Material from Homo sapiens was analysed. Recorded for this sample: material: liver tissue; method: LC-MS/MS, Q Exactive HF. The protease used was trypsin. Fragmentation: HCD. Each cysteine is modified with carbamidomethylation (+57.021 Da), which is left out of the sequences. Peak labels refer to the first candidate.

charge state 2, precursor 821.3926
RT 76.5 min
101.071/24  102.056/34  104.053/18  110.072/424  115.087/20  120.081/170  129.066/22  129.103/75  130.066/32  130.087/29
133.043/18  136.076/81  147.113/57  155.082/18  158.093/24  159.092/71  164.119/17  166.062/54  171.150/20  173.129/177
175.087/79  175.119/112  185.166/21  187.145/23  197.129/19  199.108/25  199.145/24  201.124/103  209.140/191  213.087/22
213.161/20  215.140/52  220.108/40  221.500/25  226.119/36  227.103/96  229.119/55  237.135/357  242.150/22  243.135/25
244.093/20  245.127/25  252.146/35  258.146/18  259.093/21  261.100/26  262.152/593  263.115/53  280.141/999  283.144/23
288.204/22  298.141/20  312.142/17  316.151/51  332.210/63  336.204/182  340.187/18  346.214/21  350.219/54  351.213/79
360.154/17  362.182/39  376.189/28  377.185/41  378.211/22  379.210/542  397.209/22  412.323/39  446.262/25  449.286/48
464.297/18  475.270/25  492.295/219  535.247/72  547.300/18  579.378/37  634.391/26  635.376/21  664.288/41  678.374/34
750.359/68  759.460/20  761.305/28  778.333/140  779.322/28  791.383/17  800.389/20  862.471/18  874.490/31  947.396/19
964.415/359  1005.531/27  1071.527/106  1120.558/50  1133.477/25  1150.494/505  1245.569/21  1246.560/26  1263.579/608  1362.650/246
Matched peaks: 102.056: E immonium; 110.072: H immonium; 115.087: a1; 158.093: y1-NH3; 159.092: W immonium; 175.119: y1; 185.166: internal VL-CO; 209.140: internal HV-CO; 213.161: internal VL; 237.135: internal HV; 244.093: internal NE; 245.127: y2-NH3; 252.146: a2; 262.152: y2; 280.141: b2; 350.219: internal HVL; 351.213: a3; 360.154: y3-NH3; 379.210: b3; 464.297: a4; 492.295: b4; 535.247: y5; 664.288: y6; 678.374: b5; 750.359: y12^2; 761.305: y7-NH3; 778.333: y7; 947.396: y8-NH3; 964.415: y8; 1133.477: y9-NH3; 1150.494: y9; 1245.569: y10-H2O; 1246.560: y10-NH3; 1263.579: y10; 1362.650: y11
Leading candidate: [+43.0058]-VHVLWWNESADSR
Certainty: 99%
Modifications: carbamylation on the N-terminus; Monoisotopic mass: 1640.7696 Da; Precursor error: +0.7 ppm; Cleavages seen: 10 of 12; Neutral mass: 1640.771 Da